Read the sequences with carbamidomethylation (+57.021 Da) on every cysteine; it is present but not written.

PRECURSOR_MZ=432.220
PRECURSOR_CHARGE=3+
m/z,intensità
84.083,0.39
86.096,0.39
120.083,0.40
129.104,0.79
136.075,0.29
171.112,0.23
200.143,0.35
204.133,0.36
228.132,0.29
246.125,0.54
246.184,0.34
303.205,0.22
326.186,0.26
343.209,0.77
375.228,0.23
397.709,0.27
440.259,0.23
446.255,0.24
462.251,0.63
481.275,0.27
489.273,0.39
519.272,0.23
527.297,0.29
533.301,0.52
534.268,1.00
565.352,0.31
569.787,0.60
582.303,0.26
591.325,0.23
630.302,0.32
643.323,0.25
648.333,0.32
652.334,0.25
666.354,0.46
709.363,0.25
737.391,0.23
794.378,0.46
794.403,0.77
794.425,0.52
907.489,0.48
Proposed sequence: QVVVCGYGEVGK 99%
Modified residues: only the fixed ones; Formula: C56H91N15O18S; Explained intensity: 28%; Bond coverage: 6 of 11; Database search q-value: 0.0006; Precursor neutral mass: 1293.638 Da; Order not shown by the fragments: Q1-V2, V3-C5, G8-E9, G11-K12
Identified fragments: y1-H2O 129.104; Y immonium 136.075; a2 200.143; y2 204.133; b2 228.132; y3 303.205; y5 489.273; y10++ 534.268; b6 643.323; y6 652.334; y7 709.363

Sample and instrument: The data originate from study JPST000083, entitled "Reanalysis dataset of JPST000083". Source species: Homo sapiens. Experimental condition: strain: 414C2 induced pluripotent stem cell line; material: cells. Protease for the digest: trypsin. Tandem mass spectra were obtained on TripleTOF 5600.